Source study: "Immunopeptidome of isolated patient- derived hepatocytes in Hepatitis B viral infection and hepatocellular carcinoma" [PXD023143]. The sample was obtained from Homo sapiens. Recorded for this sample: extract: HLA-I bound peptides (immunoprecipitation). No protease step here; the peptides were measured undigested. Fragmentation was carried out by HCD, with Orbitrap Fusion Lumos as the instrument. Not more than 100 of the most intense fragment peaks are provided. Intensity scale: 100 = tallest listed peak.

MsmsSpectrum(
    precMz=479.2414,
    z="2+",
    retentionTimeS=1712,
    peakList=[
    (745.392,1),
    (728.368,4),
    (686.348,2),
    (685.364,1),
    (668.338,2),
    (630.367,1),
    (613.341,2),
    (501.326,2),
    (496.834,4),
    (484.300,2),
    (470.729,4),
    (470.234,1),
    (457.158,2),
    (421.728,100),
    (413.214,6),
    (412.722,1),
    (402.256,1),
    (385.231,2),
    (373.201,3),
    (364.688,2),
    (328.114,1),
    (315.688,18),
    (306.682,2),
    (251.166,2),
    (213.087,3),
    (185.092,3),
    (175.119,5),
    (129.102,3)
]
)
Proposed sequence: DPDEVARR, confident
Modifications: none; Chemical formula: C38H64N14O15; Calculated monoisotopic mass: 956.4676 Da; Bond coverage: 6 of 7; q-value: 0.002; Observed mass: 956.468 Da; Residues the ladder does not order: A6-R7
Fragment annotation: [(175.119, "y1+"), (185.092, "a2+"), (213.087, "b2+"), (251.166, "y4++"), (306.682, "y5-H2O++"), (315.688, "y5++"), (328.114, "b3+"), (364.688, "y6-NH3++"), (373.201, "y6++"), (385.231, "y3-NH3+"), (402.256, "y3+"), (412.722, "y7-H2O++"), (413.214, "y7-NH3++"), (421.728, "y7++"), (457.158, "b4+"), (470.234, "parent-H2O++"), (470.729, "parent-NH3++"), (484.300, "y4-NH3+"), (501.326, "y4+"), (613.341, "y5-NH3+"), (630.367, "y5+"), (668.338, "int. PDEVAR"), (728.368, "y6-NH3+"), (745.392, "y6+")]